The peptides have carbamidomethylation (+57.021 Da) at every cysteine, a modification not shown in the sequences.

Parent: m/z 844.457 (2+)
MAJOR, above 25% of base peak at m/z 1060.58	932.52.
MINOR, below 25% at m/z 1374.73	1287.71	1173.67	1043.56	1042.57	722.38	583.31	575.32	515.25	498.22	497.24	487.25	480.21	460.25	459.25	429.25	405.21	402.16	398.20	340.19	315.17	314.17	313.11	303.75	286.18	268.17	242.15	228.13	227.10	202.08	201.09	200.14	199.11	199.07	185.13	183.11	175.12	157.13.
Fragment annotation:
y1+ +R	175.12
y3+ +TE	405.21
y5+ +AV	575.32
y6+ +F	722.38
y8+ +PI	932.52
y9+ +Q	1060.58
y10+ +I	1173.67
y11+ +N	1287.71
y12+ +S	1374.73
b2+ +LA	185.13
b3+ +E	314.17
b5+ +SN	515.25
y4-NH3+	487.25
y9-H2O+	1042.57
y9-NH3+	1043.56
b5-H2O+	497.24
b5-NH3+	498.22
a2+	157.13
a3+	286.18
int(NI-CO)	200.14
int(AE)	201.09
int(SN)	202.08
int(NI)	228.13
int(IQ)	242.15
int(SNI)	315.17
int(AESN)	402.16
int(PIFA)	429.25
Peptide matches:
  LAESNIQPIFAVTER	secure, 99%
Mods: none
Formula: C75H122N20O24
Calculated mass: 1686.8941 Da
Intensity explained: 78%
Bonds covered: 10 of 14
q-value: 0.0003
Protein: Integrin beta (ITGB2, A0A5F5PT22)
Residues: 412-426
Taxon: Equus caballus
Precursor neutral mass: 1686.899 Da
Order not fixed by the main ion series: L1-A2, P8-I9, A11-V12, T13-E14

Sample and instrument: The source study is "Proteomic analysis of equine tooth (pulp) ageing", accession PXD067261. Species of origin: Equus caballus. Conditions of this sample: material: dental pulp of cheek tooth; extract: guanidine hydrochloride extract. Proteins were proteolysed with trypsin. The instrument was Q Exactive HF.